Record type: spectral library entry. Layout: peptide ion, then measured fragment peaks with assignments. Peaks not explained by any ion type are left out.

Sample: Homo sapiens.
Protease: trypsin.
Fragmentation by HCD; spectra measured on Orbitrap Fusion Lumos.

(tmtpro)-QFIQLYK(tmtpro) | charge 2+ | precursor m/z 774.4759
120.08 = 115 = imm(F)
136.08 = 120 = imm(Y)
305.21 = 374 = tag ion
405.28 = 147 = a1
433.27 = 788 = b1
451.32 = 1000 = y1
552.35 = 188 = a2
580.34 = 737 = b2
614.38 = 719 = y2
665.43 = 148 = a3
693.43 = 628 = b3
727.47 = 465 = y3
821.48 = 808 = b4
838.50 = 135 = y4-NH3
855.53 = 473 = y4
934.57 = 628 = b5
968.61 = 261 = y5
1069.64 = 105 = a6
1097.63 = 379 = b6
1115.68 = 323 = y6
Conf.: almost certain, 99%

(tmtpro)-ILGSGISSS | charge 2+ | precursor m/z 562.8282
175.07 = 206 = y2-H2O
183.11 = 16 = internal-IS-H2O
193.08 = 127 = y2
201.12 = 26 = internal-IS
240.13 = 62 = internal-LGS-H2O
258.14 = 25 = internal-LGS
262.10 = 55 = y3-H2O
280.11 = 31 = y3
305.21 = 32 = tag ion
390.30 = 69 = a1
418.30 = 305 = b1
531.38 = 182 = b2
588.40 = 136 = b3
647.44 = 27 = a4
657.43 = 30 = b4-H2O
675.44 = 182 = b4
704.46 = 33 = a5
714.45 = 122 = b5-H2O
732.46 = 1000 = b5
817.55 = 127 = a6
845.54 = 201 = b6
904.58 = 18 = a7
914.56 = 66 = b7-H2O
932.57 = 62 = b7
Conf.: almost certain, 99%

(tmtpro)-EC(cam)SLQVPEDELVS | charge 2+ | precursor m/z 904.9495
342.13 = 479 = internal-PED
358.16 = 95 = internal-DEL
434.26 = 99 = b1
471.17 = 664 = internal-PEDE
584.26 = 255 = internal-PEDEL
594.29 = 57 = b2
663.31 = 50 = b3-H2O
681.32 = 169 = b3
683.32 = 93 = internal-PEDELV
766.41 = 47 = a4
776.39 = 41 = b4-H2O
794.40 = 224 = b4
894.47 = 98 = a5
922.46 = 927 = b5
993.54 = 101 = a6
994.54 = 106 = a6 isotope
1021.53 = 955 = b6
1022.53 = 1000 = b6 isotope
Conf.: almost certain, 99%

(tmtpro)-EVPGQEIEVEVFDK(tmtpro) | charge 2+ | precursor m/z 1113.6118
305.21 = 252 = tag ion
412.18 = 140 = internal-PGQE
434.26 = 1000 = b1
451.32 = 766 = y1
505.33 = 226 = a2
533.33 = 926 = b2
566.35 = 136 = y2
654.31 = 146 = internal-PGQEIE
713.42 = 301 = y3
812.48 = 152 = y4
815.45 = 135 = b5
941.52 = 102 = y5
944.50 = 181 = b6
1040.59 = 202 = y6
1057.58 = 140 = b7
1058.58 = 180 = b7 isotope
1169.64 = 284 = y7
1186.63 = 86 = b8
1187.63 = 113 = b8 isotope
1282.72 = 125 = y8
1285.70 = 86 = b9
1414.74 = 107 = b10
1415.74 = 119 = b10 isotope
1513.81 = 78 = b11
1514.82 = 81 = b11 isotope
1693.90 = 188 = y12
Conf.: almost certain, 99%

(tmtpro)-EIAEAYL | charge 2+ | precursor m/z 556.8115
136.08 = 1000 = imm(Y)
201.09 = 87 = internal-AE
207.11 = 77 = internal-AY-CO
235.11 = 16 = internal-AY
295.16 = 168 = y2
406.26 = 28 = a1
434.26 = 234 = b1
519.35 = 20 = a2
547.34 = 318 = b2
618.38 = 353 = b3
719.42 = 65 = a4
729.41 = 14 = b4-H2O
747.42 = 776 = b4
790.46 = 51 = a5
818.46 = 536 = b5
953.52 = 21 = a6
981.52 = 31 = b6
Conf.: almost certain, 99%